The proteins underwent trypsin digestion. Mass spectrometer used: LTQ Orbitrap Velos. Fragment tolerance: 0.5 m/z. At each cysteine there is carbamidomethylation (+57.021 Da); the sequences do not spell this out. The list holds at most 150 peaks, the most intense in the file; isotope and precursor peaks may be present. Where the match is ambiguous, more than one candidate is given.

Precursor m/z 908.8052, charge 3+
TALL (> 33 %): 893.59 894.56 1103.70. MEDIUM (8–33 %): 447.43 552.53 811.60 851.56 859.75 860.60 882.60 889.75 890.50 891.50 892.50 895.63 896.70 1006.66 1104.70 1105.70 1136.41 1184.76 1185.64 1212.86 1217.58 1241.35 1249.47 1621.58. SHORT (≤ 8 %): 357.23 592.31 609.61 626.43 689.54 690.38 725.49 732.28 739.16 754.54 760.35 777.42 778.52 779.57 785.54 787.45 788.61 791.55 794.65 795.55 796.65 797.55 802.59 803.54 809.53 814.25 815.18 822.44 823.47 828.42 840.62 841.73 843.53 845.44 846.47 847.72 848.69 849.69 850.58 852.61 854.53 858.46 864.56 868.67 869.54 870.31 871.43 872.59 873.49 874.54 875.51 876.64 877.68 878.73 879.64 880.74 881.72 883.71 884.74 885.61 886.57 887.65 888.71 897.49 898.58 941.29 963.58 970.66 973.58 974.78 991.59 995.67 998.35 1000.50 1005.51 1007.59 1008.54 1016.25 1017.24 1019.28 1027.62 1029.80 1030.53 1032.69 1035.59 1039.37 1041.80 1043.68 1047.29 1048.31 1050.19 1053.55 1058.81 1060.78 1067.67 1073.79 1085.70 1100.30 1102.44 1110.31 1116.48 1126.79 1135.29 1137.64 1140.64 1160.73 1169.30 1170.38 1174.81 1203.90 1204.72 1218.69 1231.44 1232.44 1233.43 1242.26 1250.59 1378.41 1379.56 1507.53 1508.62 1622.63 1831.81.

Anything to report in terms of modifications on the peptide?
Negative.

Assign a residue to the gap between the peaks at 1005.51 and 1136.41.
The gap comes to 130.90. The residue that fits is methionine (M), residue mass 131.04.

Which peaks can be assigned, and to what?
357.23 y3, 626.43 y6, 725.49 y7, 893.59 y9, 447.43 y9(2+), 1006.66 y10, 1103.70 y11, 552.53 y11(2+), 1217.58 y12, 860.60 y16(2+), 1212.86 y24(2+), 592.31 b5, 777.42 b8, 890.50 b9, 1005.51 b10, 1136.41 b11, 1249.47 b12, 1507.53 b14, 1621.58 b15, 811.60 b15(2+), 859.75 b16(2+), 1831.81 b17, 1184.76 b23(2+), 1241.35 b24(2+), 894.56 y9 isotope, 1007.59 y10 isotope, 1104.70 y11 isotope, 1218.69 y12 isotope, 1250.59 b12 isotope, 1508.62 b14 isotope, 1622.63 b15 isotope

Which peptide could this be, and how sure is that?
NWSGFGGALDMLEENPLPAVAVVIPK
Conf.: firm, 99%

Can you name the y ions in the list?
y3, y6, y7, y9, y10, y11, y12, y16 and y24.

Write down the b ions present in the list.
b5, b8, b9, b10, b11, b12, b14, b15, b16, b17, b23 and b24.

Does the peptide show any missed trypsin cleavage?
No missed cleavages.